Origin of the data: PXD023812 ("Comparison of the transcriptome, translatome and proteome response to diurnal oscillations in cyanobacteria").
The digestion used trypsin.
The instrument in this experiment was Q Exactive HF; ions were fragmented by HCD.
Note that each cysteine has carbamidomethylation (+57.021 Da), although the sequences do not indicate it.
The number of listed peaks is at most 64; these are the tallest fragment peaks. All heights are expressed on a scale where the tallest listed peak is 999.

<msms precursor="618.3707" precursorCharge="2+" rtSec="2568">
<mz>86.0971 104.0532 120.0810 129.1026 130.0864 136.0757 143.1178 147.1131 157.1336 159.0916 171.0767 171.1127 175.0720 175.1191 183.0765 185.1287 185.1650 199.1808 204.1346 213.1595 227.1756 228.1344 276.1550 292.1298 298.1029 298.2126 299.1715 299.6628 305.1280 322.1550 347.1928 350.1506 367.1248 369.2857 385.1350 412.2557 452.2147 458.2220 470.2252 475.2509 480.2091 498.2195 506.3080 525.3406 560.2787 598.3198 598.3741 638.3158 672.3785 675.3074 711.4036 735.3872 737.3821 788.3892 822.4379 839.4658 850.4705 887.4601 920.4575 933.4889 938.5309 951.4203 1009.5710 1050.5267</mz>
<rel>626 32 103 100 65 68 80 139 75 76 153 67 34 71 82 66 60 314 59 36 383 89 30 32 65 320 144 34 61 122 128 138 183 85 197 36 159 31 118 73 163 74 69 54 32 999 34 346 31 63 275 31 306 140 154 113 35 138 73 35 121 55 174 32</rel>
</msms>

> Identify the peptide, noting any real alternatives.
LLAVQIPPAGEK (99%)

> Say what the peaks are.
598.3198 [y(6)], 86.0971 [L/I immonium], 227.1756 [b(2)], 298.2126 [b(3)], 199.1808 [a(2)], 711.4036 [y(7)], 1009.5710 [y(10)], 452.2147 [int(PPAGE)], 822.4379 [y(8)-NH3], 299.1715 [int(AVQ)], 147.1131 [y(1)], 938.5309 [y(9)], 839.4658 [y(8)], 129.1026 [y(1)-H2O], 228.1344 [int(VQ)], 143.1178 [int(AV-CO)], 157.1336 [int(LA-CO)], 171.1127 [int(AV)], 185.1287 [int(LA)], 130.0864 [y(1)-NH3], 525.3406 [b(5)], 412.2557 [int(LAVQ)], 299.6628 [y(6)^2], 276.1550 [y(2)]

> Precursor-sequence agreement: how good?
Error -1.4 ppm vs. calculated m/z 618.3715.

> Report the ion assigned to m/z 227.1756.
The ion at m/z 227.1756 is b(2), corresponding to the first 2 residues (LL), charge 1+.